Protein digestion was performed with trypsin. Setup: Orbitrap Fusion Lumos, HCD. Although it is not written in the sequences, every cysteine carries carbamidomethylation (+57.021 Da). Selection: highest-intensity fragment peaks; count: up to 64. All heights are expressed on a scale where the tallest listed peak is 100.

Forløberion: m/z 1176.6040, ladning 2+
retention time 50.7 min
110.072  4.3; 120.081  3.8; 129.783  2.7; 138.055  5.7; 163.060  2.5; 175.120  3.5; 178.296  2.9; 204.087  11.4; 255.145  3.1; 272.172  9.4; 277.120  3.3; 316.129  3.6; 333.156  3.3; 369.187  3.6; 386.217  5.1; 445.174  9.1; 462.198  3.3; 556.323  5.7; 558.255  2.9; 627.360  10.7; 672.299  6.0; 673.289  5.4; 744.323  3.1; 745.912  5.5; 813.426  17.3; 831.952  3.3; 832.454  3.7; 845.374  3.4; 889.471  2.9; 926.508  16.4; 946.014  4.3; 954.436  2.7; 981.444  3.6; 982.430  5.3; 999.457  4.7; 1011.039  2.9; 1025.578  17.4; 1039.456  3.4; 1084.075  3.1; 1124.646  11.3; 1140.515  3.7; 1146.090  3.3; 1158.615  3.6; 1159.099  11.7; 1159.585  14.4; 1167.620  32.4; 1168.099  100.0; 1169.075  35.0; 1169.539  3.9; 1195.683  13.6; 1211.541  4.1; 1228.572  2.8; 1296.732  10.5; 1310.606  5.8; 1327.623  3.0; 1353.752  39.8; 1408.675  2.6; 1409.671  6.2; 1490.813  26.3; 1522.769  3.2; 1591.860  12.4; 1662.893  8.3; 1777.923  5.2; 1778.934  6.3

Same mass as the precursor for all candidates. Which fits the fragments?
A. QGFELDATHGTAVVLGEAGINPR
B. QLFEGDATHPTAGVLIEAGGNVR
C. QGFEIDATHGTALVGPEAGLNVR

Choice A (QGFELDATHGTAVVLGEAGINPR).

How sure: 0.99
Peaks accounted for: Imm-H = 110.072, Imm-F = 120.081, y1 = 175.120, y2-NH3 = 255.145, y2 = 272.172, int. FE = 277.120, b3-NH3 = 316.129, b3 = 333.156, y3-NH3 = 369.187, y3 = 386.217, b4-NH3 = 445.174, b4 = 462.198, y5 = 556.323, b5-NH3 = 558.255, y6 = 627.360, b6-H2O = 672.299, b6-NH3 = 673.289, b7-NH3 = 744.323, y15++ = 745.912, y8 = 813.426, y17++ = 831.952, y17++ isotope = 832.454, b8-NH3 = 845.374, y18++ = 889.471, y9 = 926.508, y19++ = 946.014, b9-H2O = 981.444, b9-NH3 = 982.430, b9 = 999.457, y10 = 1025.578, b10-NH3 = 1039.456, y21++ = 1084.075, y11 = 1124.646, precursor-NH3++ = 1168.099, y12 = 1195.683, b12-NH3 = 1211.541, b12 = 1228.572, y13 = 1296.732, b13-NH3 = 1310.606, b13 = 1327.623, y14 = 1353.752, b14-NH3 = 1409.671, y15 = 1490.813, b15-NH3 = 1522.769, y16 = 1591.860, y17 = 1662.893, y18 = 1777.923, y18 isotope = 1778.934